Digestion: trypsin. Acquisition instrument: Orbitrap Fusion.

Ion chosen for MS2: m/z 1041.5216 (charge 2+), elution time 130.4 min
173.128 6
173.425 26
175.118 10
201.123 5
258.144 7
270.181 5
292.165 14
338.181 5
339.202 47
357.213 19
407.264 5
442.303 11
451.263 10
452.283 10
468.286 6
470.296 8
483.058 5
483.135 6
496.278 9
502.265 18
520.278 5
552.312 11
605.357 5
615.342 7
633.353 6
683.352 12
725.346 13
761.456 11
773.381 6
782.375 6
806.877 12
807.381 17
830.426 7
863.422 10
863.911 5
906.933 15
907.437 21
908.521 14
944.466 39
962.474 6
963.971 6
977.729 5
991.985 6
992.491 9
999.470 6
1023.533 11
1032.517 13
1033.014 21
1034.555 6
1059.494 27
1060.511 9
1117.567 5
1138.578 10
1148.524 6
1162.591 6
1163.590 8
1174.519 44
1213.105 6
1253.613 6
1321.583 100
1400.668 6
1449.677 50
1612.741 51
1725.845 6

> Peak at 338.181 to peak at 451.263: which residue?
Gap: 113.082 | Match: leucine or isoleucine (L/I) | Residue mass: 113.084

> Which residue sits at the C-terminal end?
R (arginine).

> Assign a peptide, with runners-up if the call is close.
  VGISIYKFDDNFMTLYR (confidence 0.99)

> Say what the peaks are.
int. IS-28 at 173.128, y1 at 175.118, int. IS at 201.123, int. GIS at 258.144, b3 at 270.181, int. YK at 292.165, y2 at 338.181, b4-18 at 339.202, b4 at 357.213, a5 at 442.303, y3 at 451.263, b5-18 at 452.283, b5 at 470.296, y4 at 552.312, b6-18 at 615.342, b6 at 633.353, y5 at 683.352, y11(2+) at 725.346, b7 at 761.456, y12(2+) at 806.877, b14-18(2+) at 807.381, y6 at 830.426, y13(2+) at 863.422, y14(2+) at 906.933, y14(2+)+i at 907.437, b8 at 908.521, y7 at 944.466, y16(2+) at 991.985, y16(2+)+i at 992.491, precursor-18(2+) at 1032.517, precursor-17(2+) at 1033.014, y8 at 1059.494, b10 at 1138.578, y9 at 1174.519, y10 at 1321.583, y11 at 1449.677, y12 at 1612.741, y13 at 1725.845

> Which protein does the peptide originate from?
D-galactose/methyl-galactoside binding periplasmic protein MglB (ABID13_000051, A0A3E2VFC3, Enterocloster citroniae), residues 72 to 88 (other genes whose proteins hold it: 1).

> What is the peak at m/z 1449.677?
m/z 1449.677 is due to y11, that is, the last 11 residues (KFDDNFMTLYR), charge 1+.